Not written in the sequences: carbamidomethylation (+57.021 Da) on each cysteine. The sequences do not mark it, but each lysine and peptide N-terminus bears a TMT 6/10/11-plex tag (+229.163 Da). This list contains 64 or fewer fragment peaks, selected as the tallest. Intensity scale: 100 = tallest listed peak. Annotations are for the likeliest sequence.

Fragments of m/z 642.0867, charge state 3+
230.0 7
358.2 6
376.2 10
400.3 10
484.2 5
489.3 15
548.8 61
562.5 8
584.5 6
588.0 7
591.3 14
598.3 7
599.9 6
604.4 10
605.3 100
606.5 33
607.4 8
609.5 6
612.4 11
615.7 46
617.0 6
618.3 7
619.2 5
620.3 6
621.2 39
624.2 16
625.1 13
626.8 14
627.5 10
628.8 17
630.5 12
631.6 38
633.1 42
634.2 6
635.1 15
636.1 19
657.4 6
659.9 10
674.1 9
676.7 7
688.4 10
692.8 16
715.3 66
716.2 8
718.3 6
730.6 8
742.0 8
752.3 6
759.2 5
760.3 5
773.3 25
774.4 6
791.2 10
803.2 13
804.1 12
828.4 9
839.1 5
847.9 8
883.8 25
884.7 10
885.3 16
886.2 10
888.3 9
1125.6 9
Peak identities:
- 376.2: y1 +K
- 489.3: y2 +L
- 618.3: y3 +E
- 715.3: y4 +P
- 828.4: y5 +I
- 1125.6: y8 +PAE
- 742.0: y9^2+ +K
- 400.3: b3^2+ +LVK
- 484.2: b5^2+ +PA
- 548.8: b6^2+ +E
- 605.3: b7^2+ +I
- 636.1: precursor-H2O^3+
- 716.2: y4 isotope
Candidate sequences: {"LVKPAEIPELK": "near certain"}
Chemical formula: C82[13C]12H161N16[15N]3O22; Calculated mass: 1923.2377 Da; Error: +0.3 ppm; Intensity explained: 34%; Backbone bonds with an ion: 8 of 10; Order taken from the database: L1-V2, P4-A5

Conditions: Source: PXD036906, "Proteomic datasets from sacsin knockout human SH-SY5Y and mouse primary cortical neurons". Taxon: Mus musculus. Lysates acetone precipitated, reduced, alkylated, trypsin digested, TMT labelled and mixed, high pH reversed-phase fractionated into 24 concatenated fractions; nanoLC C18 on Orbitrap Fusion Lumos in SPS-MS3 mode. Digestion protease: trypsin. Fragmentation was done with CID. Fragment m/z values are accurate only to about 0.5.